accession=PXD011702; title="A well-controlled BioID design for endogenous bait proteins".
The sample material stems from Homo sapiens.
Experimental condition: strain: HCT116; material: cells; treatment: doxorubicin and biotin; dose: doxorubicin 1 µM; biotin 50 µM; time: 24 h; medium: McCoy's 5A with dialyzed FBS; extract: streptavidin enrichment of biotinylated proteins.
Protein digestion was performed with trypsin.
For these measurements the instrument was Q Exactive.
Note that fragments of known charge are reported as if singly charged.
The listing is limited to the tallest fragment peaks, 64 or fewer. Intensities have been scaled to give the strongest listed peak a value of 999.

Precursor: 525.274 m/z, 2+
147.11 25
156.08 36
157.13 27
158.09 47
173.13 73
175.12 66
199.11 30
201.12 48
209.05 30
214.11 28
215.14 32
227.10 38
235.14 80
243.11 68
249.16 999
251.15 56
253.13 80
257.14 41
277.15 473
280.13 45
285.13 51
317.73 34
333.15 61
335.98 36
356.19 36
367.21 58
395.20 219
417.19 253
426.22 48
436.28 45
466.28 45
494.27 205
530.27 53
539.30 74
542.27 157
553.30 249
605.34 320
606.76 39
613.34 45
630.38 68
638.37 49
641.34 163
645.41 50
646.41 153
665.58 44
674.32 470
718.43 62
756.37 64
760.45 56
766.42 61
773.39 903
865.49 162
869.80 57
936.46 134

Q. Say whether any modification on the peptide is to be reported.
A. Nope.

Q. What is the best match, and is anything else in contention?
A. {"LYVGSLHFN": "99%"}

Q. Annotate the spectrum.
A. {"y2": 280.13, "y3": 417.19, "y4": 530.27, "y6": 674.32, "y7": 773.39, "y8": 936.46, "b2": 277.15, "y7-NH3": 756.37, "a2": 249.16, "internal SL-CO": 173.13, "internal SL": 201.12, "internal LH": 251.15, "internal HF-CO": 257.14, "internal HF": 285.13, "internal GSLH": 395.20}